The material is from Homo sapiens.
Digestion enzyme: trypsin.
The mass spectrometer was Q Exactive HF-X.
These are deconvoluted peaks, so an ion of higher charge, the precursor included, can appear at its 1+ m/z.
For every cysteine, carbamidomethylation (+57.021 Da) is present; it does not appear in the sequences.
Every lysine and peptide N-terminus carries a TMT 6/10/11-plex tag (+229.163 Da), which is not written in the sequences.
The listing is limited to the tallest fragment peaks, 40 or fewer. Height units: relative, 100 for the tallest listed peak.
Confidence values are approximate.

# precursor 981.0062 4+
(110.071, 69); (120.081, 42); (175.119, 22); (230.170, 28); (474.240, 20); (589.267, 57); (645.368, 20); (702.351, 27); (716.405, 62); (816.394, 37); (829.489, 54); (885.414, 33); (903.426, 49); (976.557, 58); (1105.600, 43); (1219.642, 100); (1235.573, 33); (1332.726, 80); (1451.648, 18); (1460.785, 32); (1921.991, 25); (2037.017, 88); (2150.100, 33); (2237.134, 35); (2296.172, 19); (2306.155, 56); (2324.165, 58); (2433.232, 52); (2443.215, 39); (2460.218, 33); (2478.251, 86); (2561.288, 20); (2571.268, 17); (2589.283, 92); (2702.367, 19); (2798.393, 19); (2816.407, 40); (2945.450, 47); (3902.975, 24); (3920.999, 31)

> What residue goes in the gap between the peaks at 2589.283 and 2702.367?
Gap 113.084: leucine or isoleucine (L/I), residue mass 113.084.

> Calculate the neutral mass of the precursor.
Neutral mass: 3919.996 Da; formula: (m/z − 1.00728) × 4.

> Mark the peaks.
175.12  y1+
645.37  y5+
716.41  y6+
829.49  y7+
976.56  y8+
1105.60  y9+
1219.64  y10+
1332.73  y11+
1460.79  y12+
474.24  b2+
589.27  b3+
702.35  b4+
816.39  b5+
903.43  b6+
1235.57  b9+
1451.65  b11+
1921.99  b13+
2037.02  b14+
2150.10  b15+
2237.13  b16+
2324.17  b17+
2589.28  b19+
2702.37  b20+
2816.41  b21+
2945.45  b22+
885.41  b6-H2O+
2306.16  b17-H2O+
2443.22  b18-H2O+
2571.27  b19-H2O+
2798.39  b21-H2O+
2296.17  a17+
2561.29  a19+
3921.00  precursor+
110.07  imm H
120.08  imm F
230.17  intact tag

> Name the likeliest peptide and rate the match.
EDDLNSFNATDLKDLSSHQLNEFLAQTLQR (prob. 99%)

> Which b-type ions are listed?
b2, b3, b4, b5, b6, b9, b11, b13, b14, b15, b16, b17, b19, b20, b21 and b22.